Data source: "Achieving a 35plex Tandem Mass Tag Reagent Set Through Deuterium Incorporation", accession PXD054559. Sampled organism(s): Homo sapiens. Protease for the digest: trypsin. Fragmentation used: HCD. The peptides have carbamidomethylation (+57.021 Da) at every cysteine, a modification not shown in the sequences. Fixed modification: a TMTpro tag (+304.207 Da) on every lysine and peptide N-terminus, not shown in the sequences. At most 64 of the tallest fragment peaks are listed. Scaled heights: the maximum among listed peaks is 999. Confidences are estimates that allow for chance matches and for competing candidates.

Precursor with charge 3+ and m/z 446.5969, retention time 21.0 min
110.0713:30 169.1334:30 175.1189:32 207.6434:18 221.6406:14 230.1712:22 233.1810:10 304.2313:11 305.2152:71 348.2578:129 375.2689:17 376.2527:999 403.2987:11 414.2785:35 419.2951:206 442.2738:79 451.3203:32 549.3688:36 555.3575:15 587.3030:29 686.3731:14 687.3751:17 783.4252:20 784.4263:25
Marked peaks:
- y1 +R, 175.1189
- y4 +FQH, 587.3030
- y5 +V, 686.3731
- y6 +P, 783.4252
- b1 +H, 442.2738
- b1++, 221.6406
- b2 +L, 555.3575
- a1, 414.2785
- Imm-H, 110.0713
- intact tag, 305.2152
Peptide matches:
- HLPVFQHR, probability 90%
Modified residues: only the fixed ones
Calculated monoisotopic mass: 1336.7689 Da
Matched intensity: 18%
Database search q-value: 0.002
From protein: Deaminated glutathione amidase (NIT1, Q86X76)
Residues: 307-314
Measured neutral mass: 1336.769 Da